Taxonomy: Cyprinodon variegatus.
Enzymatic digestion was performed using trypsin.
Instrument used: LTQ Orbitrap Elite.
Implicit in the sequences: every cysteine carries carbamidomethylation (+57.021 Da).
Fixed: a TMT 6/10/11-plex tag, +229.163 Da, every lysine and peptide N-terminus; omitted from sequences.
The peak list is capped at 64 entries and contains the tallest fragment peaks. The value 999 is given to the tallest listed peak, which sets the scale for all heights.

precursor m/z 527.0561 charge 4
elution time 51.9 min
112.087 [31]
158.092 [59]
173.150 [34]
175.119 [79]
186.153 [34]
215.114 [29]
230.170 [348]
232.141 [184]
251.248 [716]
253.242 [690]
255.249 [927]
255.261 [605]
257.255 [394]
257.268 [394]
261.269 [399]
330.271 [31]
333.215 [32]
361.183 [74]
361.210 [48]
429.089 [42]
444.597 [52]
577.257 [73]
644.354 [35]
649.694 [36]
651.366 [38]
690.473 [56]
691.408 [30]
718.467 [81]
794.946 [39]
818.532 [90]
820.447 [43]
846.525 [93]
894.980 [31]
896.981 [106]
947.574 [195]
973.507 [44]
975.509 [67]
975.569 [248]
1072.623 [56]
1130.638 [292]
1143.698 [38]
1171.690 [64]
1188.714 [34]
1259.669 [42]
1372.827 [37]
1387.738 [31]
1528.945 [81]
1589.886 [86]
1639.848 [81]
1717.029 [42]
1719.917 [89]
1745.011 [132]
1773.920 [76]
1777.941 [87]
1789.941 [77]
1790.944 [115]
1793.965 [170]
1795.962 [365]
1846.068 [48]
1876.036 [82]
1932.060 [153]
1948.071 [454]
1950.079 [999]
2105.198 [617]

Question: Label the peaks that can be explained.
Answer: 175.119 = y1 +R, 232.141 = y2 +G, 361.183 = y3 +E, 577.257 = y5 +SE, 1130.638 = y8 +PVK, 1259.669 = y9 +E, 1387.738 = y10 +Q, 361.210 = b1 +M, 718.467 = b2 +K, 846.525 = b3 +Q, 975.569 = b4 +E, 1072.623 = b5 +P, 1171.690 = b6 +V, 1528.945 = b7 +K, 1745.011 = b9 +SE, 158.092 = y1-NH3, 215.114 = y2-NH3, 333.215 = a1, 690.473 = a2, 818.532 = a3, 947.574 = a4, 1143.698 = a6, 1717.029 = a9, 2105.198 = p, 112.087 = immonium R-NH3, 230.170 = intact tag

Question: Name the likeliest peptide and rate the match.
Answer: MKQEPVKSEEGR
Estimated confidence: 99%

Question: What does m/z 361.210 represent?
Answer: For m/z 361.210, the assignment is b1: the first residue (M), charge 1+.